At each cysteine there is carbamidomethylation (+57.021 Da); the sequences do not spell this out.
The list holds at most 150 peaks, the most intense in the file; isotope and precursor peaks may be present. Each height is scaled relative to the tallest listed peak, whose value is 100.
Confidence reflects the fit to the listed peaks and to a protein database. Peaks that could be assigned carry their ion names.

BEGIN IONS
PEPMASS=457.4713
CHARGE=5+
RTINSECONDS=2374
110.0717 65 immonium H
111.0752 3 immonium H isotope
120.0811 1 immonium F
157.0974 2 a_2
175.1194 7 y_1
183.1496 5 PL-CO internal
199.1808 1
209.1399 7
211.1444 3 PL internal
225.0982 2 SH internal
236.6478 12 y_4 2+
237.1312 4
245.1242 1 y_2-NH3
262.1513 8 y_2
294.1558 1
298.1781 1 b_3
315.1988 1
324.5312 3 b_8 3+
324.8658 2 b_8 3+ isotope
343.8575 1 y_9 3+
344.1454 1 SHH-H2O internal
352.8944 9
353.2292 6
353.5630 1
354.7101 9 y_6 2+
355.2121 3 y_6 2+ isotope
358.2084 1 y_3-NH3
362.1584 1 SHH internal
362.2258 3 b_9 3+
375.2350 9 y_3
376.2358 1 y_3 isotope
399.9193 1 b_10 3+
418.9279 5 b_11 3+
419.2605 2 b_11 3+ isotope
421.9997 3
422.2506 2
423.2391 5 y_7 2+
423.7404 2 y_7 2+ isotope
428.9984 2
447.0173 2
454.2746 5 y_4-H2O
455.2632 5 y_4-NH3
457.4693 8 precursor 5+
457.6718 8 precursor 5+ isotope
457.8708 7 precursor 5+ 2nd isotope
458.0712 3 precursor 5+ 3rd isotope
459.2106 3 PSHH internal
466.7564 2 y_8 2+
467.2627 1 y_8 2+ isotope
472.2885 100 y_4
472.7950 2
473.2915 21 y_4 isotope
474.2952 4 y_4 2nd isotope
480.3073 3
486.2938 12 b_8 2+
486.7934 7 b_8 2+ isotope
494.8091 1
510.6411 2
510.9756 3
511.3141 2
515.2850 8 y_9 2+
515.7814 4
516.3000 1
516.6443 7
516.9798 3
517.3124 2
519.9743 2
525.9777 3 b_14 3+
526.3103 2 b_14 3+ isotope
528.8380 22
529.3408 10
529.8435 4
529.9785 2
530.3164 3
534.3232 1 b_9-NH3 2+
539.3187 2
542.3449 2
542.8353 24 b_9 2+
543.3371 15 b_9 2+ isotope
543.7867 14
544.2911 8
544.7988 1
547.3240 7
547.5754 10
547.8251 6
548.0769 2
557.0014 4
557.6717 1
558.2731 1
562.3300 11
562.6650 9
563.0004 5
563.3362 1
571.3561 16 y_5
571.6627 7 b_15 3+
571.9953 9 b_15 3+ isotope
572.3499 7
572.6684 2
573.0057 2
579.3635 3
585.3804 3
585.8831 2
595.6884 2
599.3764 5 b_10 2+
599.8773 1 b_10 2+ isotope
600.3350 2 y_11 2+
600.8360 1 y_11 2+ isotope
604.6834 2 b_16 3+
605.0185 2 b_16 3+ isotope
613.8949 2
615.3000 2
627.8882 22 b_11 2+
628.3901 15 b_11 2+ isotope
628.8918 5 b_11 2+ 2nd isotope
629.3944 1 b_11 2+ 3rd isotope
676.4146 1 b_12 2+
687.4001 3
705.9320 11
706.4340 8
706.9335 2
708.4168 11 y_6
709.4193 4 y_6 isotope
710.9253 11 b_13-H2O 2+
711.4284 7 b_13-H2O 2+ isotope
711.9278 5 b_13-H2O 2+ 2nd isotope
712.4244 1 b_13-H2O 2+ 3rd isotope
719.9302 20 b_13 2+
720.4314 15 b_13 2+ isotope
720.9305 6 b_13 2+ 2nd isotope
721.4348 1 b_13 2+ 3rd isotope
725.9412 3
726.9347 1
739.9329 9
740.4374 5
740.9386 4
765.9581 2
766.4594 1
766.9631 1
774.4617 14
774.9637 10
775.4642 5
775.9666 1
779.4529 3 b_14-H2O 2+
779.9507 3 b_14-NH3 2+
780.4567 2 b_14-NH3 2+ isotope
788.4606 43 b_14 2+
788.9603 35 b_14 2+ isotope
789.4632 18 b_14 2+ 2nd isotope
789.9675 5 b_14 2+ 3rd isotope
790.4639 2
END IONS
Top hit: PSITRRIFILGPSHHVPLSR
Chance of being right: 99%
Modifications: none; Calculated monoisotopic mass: 2282.3124 Da; From protein: Protein MEMO1 (MEMO1, Q9Y316); Location: 68-87; Precursor neutral mass: 2282.320 Da

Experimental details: Organism(s): Homo sapiens. Method used for fragmentation: HCD.